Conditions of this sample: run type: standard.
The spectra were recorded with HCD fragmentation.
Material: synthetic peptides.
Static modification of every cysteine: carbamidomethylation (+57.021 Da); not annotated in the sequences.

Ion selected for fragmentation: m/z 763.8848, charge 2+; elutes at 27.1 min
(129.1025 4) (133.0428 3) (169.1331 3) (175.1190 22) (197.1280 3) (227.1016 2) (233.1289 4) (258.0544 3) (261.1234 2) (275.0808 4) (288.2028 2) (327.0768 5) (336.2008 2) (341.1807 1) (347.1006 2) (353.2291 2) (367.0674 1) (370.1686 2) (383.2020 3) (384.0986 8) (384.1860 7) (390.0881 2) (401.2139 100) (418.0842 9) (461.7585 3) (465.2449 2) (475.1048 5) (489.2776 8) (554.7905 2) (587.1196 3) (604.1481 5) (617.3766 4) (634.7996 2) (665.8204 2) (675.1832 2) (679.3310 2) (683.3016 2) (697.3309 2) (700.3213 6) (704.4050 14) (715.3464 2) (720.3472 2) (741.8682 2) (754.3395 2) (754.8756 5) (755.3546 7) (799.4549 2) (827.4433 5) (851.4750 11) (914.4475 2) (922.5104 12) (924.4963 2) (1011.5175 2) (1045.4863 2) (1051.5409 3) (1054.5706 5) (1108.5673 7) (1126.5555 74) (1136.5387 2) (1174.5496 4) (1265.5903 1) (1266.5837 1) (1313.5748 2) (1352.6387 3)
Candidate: PVREMTLPSDPER
Chance of being right: 99%
Modified residues: none | Formula: C64H107N19O22S | Calculated monoisotopic mass: 1525.7559 Da | Error: -0.5 ppm | Bonds covered: 10 of 12 | Observed mass: 1525.755 Da | Stretches of unproven order: T6-L7, P11-E12
Ion assignments: y3+ 401.2139, b10+ 1126.5555, y1+ 175.1190, y3-NH3+ 384.1860, b10-H2O+ 1108.5673, y6+ 700.3213, b7+ 827.4433, precursor-H2O++ 754.8756, y10+ 1174.5496, y3-H2O+ 383.2020, b12+ 1352.6387, a2+ 169.1331, b2+ 197.1280, y9+ 1045.4863, y8+ 914.4475, b4-NH3+ 465.2449, internal PE 227.1016, b3+ 353.2291, y12++ 715.3464, b3-NH3+ 336.2008, y6-NH3+ 683.3016, y11++ 665.8204, b9+ 1011.5175, b6-NH3+ 697.3309, b8+ 924.4963